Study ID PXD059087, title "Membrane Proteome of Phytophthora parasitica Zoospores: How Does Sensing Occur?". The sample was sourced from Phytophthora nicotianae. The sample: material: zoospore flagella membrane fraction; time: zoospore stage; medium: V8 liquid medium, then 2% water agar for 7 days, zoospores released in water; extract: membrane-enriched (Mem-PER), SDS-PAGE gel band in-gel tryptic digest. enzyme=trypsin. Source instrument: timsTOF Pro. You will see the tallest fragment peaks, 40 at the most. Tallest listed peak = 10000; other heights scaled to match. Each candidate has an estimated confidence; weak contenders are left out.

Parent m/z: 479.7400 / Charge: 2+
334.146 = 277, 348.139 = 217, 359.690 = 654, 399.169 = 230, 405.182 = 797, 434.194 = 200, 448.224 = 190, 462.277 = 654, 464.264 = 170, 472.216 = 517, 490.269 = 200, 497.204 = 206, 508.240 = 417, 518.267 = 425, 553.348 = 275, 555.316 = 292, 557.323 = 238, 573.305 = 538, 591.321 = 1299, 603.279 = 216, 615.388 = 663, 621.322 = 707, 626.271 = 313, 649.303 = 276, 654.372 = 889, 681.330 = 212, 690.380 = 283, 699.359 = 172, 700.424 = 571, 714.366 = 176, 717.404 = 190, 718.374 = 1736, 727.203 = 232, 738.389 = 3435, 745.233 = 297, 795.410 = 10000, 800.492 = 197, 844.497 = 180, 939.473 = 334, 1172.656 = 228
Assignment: YGFEAIMK - 0.50; YGFEALMK - 0.50
The sequence fits with Ile and with Leu.
Precursor neutral mass: 957.465 Da
Peak annotations for the first candidate: 462.277 [y4]; 591.321 [y5 +E]; 738.389 [y6 +F]; 795.410 [y7 +G]; 497.204 [b4]; 681.330 [b6 +AI]; 573.305 [y5-H2O]; 405.182 [int GFEA]